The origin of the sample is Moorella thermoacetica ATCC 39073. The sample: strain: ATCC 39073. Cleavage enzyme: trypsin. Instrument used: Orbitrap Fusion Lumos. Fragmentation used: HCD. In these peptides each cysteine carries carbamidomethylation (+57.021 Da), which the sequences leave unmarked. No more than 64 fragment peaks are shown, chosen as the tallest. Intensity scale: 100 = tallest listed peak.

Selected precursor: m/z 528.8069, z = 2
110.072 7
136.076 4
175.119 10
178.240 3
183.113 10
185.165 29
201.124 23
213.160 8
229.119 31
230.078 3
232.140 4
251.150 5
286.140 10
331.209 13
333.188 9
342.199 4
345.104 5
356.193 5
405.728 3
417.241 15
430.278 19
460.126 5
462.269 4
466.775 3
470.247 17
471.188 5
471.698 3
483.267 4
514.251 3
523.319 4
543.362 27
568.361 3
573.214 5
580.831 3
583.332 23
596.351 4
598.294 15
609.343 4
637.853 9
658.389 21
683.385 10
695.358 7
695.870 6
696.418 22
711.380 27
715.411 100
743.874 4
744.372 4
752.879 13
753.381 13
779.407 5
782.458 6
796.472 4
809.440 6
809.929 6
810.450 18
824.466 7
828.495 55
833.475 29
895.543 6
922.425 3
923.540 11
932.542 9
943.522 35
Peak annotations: [(715.41, "y7"), (828.50, "y8"), (943.52, "y9"), (229.12, "b2"), (185.17, "int(IV-CO)"), (543.36, "y5"), (201.12, "a2"), (658.39, "y6"), (430.28, "y4"), (331.21, "y3"), (175.12, "y1"), (286.14, "int(DIG)"), (213.16, "int(IV)"), (342.20, "b3"), (514.25, "b5")]
Match: LDIGDIVGVR (99%)
Chemical formula: C46H81N13O15
Precursor error: +1.6 ppm
Cleavages seen: 8 of 9
Order not shown by the fragments: G8-V9